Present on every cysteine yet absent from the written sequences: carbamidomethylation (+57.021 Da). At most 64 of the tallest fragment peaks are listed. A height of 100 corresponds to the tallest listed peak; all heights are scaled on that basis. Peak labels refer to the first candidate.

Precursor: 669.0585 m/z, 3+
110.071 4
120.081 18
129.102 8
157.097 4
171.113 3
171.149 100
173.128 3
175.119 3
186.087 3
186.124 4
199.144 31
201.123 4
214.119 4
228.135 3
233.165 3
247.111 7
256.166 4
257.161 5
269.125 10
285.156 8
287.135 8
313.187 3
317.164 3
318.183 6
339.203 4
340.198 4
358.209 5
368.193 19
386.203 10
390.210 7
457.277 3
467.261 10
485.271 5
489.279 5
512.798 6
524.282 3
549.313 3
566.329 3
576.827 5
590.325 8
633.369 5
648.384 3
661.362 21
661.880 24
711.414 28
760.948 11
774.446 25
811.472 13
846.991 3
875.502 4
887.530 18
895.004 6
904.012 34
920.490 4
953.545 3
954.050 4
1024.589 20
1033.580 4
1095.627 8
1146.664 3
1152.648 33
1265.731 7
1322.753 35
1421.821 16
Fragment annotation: 175.119 -> y1, 390.210 -> y4, 489.279 -> y5, 590.325 -> y6, 661.362 -> y7, 774.446 -> y8, 887.530 -> y9, 1024.589 -> y10, 512.798 -> y10^2+, 1095.627 -> y11, 1152.648 -> y12, 576.827 -> y12^2+, 1265.731 -> y13, 633.369 -> y13^2+, 1322.753 -> y14, 661.880 -> y14^2+, 1421.821 -> y15, 711.414 -> y15^2+, 760.948 -> y16^2+, 811.472 -> y17^2+, 846.991 -> y18^2+, 875.502 -> y19^2+, 904.012 -> y20^2+, 953.545 -> y21^2+, 199.144 -> b2, 256.166 -> b3, 313.187 -> b4, 485.271 -> b6, 895.004 -> y20-H2O^2+, 467.261 -> b6-H2O, 566.329 -> b7-H2O, 171.149 -> a2, 457.277 -> a6, 129.102 -> internal-VG-CO, 157.097 -> internal-VG, 171.113 -> internal-GL, 173.128 -> internal-TV-CO, 186.087 -> internal-GGA, 201.123 -> internal-TV, 214.119 -> internal-VGG, 228.135 -> internal-GLG, 285.156 -> internal-VGGA, 287.135 -> internal-GGAT, 110.071 -> H immonium, 954.050 -> y21^2+ M+1
Leading candidate: VVGGATVVGLGAHLIATVASGR
Certainty: 99%
Mods: none
Chemical formula: C88H153N27O26
Theoretical neutral mass: 2004.1480 Da
Share of listed intensity explained: 83%
Backbone bonds with an ion: 19 of 21
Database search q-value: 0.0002
Precursor neutral mass: 2004.154 Da

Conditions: Digestion was done with trypsin. Fragmentation: HCD; instrument: Orbitrap Exploris 480.